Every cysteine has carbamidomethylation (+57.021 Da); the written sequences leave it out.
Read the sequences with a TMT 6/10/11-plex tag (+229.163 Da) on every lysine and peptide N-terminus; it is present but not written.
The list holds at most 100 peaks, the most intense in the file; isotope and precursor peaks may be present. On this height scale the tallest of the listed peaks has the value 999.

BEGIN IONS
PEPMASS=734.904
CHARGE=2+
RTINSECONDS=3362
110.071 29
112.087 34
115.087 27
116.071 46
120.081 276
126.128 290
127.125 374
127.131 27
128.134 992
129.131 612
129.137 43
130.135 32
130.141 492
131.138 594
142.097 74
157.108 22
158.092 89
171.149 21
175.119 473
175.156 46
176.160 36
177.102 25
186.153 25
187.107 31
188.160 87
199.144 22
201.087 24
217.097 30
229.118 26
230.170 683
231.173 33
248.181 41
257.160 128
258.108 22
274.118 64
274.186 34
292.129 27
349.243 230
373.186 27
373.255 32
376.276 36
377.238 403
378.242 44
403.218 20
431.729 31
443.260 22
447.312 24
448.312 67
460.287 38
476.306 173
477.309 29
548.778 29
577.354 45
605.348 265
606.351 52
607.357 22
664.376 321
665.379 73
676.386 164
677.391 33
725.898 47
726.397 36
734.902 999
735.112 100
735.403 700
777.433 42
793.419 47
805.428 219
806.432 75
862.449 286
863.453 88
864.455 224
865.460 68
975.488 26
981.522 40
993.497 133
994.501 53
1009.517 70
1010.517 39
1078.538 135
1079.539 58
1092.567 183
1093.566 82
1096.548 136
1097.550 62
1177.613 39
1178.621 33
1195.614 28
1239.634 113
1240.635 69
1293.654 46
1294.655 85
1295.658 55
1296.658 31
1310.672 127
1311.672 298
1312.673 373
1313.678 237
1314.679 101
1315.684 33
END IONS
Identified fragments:
m/z 112.087: imm R-NH3
m/z 120.081: imm F
m/z 126.128: reporter
m/z 127.125: reporter
m/z 127.131: reporter
m/z 128.134: reporter
m/z 129.131: reporter
m/z 129.137: reporter
m/z 130.135: reporter
m/z 130.141: reporter
m/z 131.138: reporter
m/z 157.108: y1-H2O
m/z 158.092: y1-NH3
m/z 171.149: VV-CO internal
m/z 175.119: y1
m/z 187.107: SV internal
m/z 199.144: VV internal
m/z 201.087: EA internal
m/z 229.118: VE internal
m/z 230.170: whole tag
m/z 231.173: whole tag iso1
m/z 257.160: y2-NH3
m/z 258.108: AEG internal
m/z 274.118: GFS-H2O internal
m/z 274.186: y2
m/z 292.129: GFS internal
m/z 349.243: a1
m/z 373.255: y3
m/z 377.238: b1
m/z 378.242: b1 iso1
m/z 443.260: y4-NH3
m/z 448.312: a2
m/z 460.287: y4
m/z 476.306: b2
m/z 477.309: b2 iso1
m/z 577.354: a3
m/z 605.348: b3
m/z 606.351: b3 iso1
m/z 607.357: b3 iso2
m/z 664.376: y6
m/z 665.379: y6 iso1
m/z 676.386: b4
m/z 677.391: b4 iso1
m/z 725.898: precursor-H2O^2
m/z 726.397: precursor-H2O^2 iso1
m/z 734.902: precursor^2
m/z 735.403: precursor^2 iso1
m/z 777.433: a5
m/z 793.419: y7
m/z 805.428: b5
m/z 806.432: b5 iso1
m/z 862.449: b6
m/z 863.453: b6 iso1
m/z 864.455: y8
m/z 865.460: y8 iso1
m/z 975.488: y9-H2O
m/z 981.522: a7
m/z 993.497: y9
m/z 994.501: y9 iso1
m/z 1009.517: b7
m/z 1010.517: b7 iso1
m/z 1078.538: b8-H2O
m/z 1079.539: b8-H2O iso1
m/z 1092.567: y10
m/z 1093.566: y10 iso1
m/z 1096.548: b8
m/z 1097.550: b8 iso1
m/z 1177.613: b9-H2O
m/z 1178.621: b9-H2O iso1
m/z 1195.614: b9
Peptide call: FVEAEGFSVVR
Match probability: 99%
Modifications: only the fixed ones
Molecular formula: C65[13C]4H106N15[15N]O19
Monoisotopic mass: 1467.7925 Da
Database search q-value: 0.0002

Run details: The proteins had been digested by trypsin.